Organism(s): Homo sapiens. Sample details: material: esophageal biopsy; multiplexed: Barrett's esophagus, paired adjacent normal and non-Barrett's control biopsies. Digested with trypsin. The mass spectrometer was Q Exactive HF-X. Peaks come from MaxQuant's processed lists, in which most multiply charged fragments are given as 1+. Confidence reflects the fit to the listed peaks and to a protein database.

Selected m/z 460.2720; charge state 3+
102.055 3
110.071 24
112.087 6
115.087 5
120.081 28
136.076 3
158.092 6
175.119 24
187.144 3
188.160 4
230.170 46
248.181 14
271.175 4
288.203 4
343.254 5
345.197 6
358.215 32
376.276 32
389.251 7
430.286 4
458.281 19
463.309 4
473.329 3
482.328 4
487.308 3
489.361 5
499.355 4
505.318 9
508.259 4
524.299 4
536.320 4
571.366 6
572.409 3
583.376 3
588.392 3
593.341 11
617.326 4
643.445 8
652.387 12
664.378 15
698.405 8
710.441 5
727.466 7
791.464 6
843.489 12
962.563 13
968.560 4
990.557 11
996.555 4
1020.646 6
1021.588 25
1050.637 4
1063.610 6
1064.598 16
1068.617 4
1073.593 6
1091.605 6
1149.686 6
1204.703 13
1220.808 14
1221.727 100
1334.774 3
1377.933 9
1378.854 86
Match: (tmt)-IRTDAGFTLR (firm, 99%)
Mods: a TMT 6/10/11-plex tag on the N-terminus | Chemical formula: C58[13C]4H104N17[15N]O17 | Theoretical neutral mass: 1377.7931 Da | Backbone bonds with an ion: 8 of 9 | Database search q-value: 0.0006 | Protein: Vinculin (VCL, P18206) | Residues: 1116-1125 | Species: Homo sapiens | Precursor neutral mass: 1377.794 Da
Ion assignments: 112.087 [imm. R-NH3], 120.081 [imm. F], 158.092 [y1-NH3], 175.119 [y1], 230.170 [tag ion], 271.175 [y2-NH3], 288.203 [y2], 343.254 [b1], 358.215 [b4++], 389.251 [y3], 482.328 [b2-NH3], 499.355 [b2], 536.320 [y4], 572.409 [a3], 583.376 [b3-NH3], 593.341 [y5], 664.378 [y6], 698.405 [b4-NH3], 843.489 [b6], 962.563 [a7], 990.557 [b7], 1063.610 [a8], 1073.593 [b8-H2O], 1091.605 [b8]